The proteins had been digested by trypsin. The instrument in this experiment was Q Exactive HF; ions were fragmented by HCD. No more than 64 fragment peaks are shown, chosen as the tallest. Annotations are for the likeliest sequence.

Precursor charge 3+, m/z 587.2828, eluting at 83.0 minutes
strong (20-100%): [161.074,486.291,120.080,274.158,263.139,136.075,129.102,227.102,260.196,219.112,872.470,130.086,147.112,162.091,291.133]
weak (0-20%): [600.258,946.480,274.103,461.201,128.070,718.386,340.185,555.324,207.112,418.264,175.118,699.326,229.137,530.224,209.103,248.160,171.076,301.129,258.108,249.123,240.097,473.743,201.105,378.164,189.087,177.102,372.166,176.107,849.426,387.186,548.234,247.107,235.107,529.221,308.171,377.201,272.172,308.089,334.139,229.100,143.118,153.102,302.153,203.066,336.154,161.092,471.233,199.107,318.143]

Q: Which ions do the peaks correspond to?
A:
- y1 +K, 147.112
- y2 +T, 248.160
- y4 +AV, 418.264
- y5 +H, 555.324
- y6 +Y, 718.386
- y7 +M, 849.426
- y8 +P, 946.480
- y8++, 473.743
- b1 +(+26)-T, 128.070
- b2 +Y, 291.133
- b3 +S, 378.164
- y1-H2O, 129.102
- y1-NH3, 130.086
- b4-H2O, 461.201
- b5-H2O, 548.234
- a2, 263.139
- internal HAV, 308.171
- internal TSF-H2O, 318.143
- internal TSF, 336.154
- internal YHA, 372.166
- internal YHAV, 471.233
- internal PMYH, 529.221
- internal PMYHA, 600.258
- internal PMYHAV, 699.326
- F immonium, 120.080
- Y immonium, 136.075

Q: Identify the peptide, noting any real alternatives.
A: (+26)-TYSTSFTPMYHAVTK
Probability correct: 0.85

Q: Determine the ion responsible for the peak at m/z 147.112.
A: The signal at m/z 147.112 is annotated y1: the last residue (K), charge 1+.